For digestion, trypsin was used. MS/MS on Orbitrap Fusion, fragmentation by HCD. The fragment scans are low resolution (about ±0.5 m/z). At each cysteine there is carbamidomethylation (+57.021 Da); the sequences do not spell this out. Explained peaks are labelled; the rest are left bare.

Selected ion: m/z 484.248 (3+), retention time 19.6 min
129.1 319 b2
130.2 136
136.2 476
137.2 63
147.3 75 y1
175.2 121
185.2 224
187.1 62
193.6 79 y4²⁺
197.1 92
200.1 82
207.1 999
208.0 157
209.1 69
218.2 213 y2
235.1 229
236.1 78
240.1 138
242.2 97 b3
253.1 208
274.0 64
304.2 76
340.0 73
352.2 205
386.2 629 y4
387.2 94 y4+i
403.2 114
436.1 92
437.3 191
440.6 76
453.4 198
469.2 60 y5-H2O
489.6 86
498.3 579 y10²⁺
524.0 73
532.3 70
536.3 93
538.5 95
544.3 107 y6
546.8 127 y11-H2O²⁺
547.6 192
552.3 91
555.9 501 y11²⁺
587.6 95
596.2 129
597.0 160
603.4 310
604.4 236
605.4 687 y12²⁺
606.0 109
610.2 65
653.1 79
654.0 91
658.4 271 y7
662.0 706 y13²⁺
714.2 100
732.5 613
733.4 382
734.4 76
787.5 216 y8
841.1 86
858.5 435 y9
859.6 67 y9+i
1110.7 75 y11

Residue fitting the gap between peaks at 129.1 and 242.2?
The residue matching the gap of 113.1 is leucine or isoleucine (L/I), residue mass 113.1.

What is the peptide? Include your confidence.
  GALVDHAENGTPAAK	firm, 99%